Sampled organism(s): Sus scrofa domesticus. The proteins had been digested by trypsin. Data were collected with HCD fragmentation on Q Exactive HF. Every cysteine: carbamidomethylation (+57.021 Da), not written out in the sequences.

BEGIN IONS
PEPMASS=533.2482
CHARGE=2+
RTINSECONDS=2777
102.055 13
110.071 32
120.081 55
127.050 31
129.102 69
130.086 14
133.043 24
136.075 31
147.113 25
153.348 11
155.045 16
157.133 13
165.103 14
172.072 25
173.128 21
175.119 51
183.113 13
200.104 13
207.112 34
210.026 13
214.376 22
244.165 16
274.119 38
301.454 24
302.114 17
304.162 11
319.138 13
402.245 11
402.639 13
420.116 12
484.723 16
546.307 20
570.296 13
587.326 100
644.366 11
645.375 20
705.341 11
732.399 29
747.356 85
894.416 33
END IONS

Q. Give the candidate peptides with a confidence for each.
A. GNFCGQNLR
Match confidence: 99%

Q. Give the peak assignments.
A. 587.326: y5, 747.356: y6, 120.081: imm F, 175.119: y1, 894.416: y7, 172.072: b2, 133.043: imm C(cam), 302.114: b3-NH3, 155.045: b2-NH3, 570.296: y5-NH3, 319.138: b3, 402.245: y3

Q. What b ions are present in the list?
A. b2 and b3.